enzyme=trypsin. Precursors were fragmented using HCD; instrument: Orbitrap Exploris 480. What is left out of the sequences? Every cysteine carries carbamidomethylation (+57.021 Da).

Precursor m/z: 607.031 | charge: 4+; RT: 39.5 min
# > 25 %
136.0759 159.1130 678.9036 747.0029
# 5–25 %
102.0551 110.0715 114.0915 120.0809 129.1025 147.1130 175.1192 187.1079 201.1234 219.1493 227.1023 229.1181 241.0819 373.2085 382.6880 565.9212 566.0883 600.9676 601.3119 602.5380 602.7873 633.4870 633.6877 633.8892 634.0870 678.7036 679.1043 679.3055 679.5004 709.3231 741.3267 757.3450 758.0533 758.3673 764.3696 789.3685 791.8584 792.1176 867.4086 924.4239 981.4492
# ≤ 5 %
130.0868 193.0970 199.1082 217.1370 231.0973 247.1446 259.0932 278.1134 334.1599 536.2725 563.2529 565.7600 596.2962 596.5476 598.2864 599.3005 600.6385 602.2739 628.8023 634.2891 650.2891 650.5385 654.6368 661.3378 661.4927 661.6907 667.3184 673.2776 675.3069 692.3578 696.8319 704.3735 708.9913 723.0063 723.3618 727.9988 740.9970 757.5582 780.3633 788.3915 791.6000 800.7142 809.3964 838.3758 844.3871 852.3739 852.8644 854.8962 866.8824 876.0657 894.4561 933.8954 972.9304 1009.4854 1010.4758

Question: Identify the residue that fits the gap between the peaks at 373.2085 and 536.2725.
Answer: The gap equals 163.0640 and corresponds to tyrosine (Y), which has a residue mass of 163.0633.

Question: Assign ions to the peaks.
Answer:
ion	m/z
y1	147.1130
y3	373.2085
y4	536.2725
y6	692.3578
y8	894.4561
y9	1009.4854
y14++	809.3964
y16++	924.4239
y17++	981.4492
y17+++	654.6368
y18+++	708.9913
y19+++	727.9988
y20+++	747.0029
b2	187.1079
y1-H2O	129.1025
y1-NH3	130.0868
y11-H2O++	628.8023
y17-NH3++	972.9304
a2	159.1130
internal-GGY	278.1134
imm E	102.0551
imm H	110.0715
imm Y	136.0759
y18+++ isotope	709.3231

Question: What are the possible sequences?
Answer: {"SVGGYNDDTNKQHDTTGVYPEK": "high"}

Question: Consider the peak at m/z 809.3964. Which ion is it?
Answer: Ion y14++ is the peak at m/z 809.3964: the last 14 residues (TNKQHDTTGVYPEK), charge 2+.